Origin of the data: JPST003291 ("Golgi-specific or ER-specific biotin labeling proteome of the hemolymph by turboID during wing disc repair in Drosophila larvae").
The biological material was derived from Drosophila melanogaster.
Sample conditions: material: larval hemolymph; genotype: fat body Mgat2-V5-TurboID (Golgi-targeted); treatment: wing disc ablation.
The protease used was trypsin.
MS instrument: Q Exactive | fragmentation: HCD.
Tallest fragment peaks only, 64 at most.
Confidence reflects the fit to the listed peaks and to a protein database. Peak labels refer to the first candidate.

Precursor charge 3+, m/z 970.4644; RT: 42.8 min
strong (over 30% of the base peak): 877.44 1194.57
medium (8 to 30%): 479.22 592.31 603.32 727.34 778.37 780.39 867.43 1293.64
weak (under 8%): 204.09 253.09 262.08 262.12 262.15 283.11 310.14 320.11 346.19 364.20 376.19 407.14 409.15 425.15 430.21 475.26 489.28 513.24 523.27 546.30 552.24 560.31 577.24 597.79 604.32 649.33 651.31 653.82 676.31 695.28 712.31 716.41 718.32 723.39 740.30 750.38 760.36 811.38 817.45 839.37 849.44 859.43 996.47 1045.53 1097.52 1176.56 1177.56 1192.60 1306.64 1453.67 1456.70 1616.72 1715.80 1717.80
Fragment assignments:
ion	m/z
y11	1194.57
b8	877.44
b7	778.37
b4	479.22
b13^2	727.34
y8	867.43
b5	592.31
y7	780.39
y12	1293.64
internal-PAFNM(ox)	577.24
internal-PAFN	430.21
b10	1045.53
y9	996.47
y11^2	597.79
b6	649.33
y10	1097.52
y11-NH3	1177.56
a8	849.44
y13	1456.70
internal-NM(ox)	262.08
y11-H2O	1176.56
b11	1192.60
internal-PAFNM(ox)Y	740.30
b12	1306.64
y5	560.31
b8-H2O	859.43
b13	1453.67
a7	750.38
internal-NM(ox)Y	425.15
y4	489.28
internal-FNM(ox)	409.15
b3-H2O	346.19
b3	364.20
b12^2	653.82
b15	1715.80
internal-FN	262.12
b7-H2O	760.36
b10^2	523.27
internal-HD	253.09
Proposed sequence: (+26)-LSHDLGEVPAFNM(ox)YVPTESGYASNLR, probability 85%
Mods: an acetaldehyde adduct on the N-terminus and oxidation on M13
Calculated monoisotopic mass: 2908.3702 Da
Precursor error: +0.4 ppm
Intensity explained: 80%
Backbone bonds with an ion: 18 of 25
Precursor neutral mass: 2908.371 Da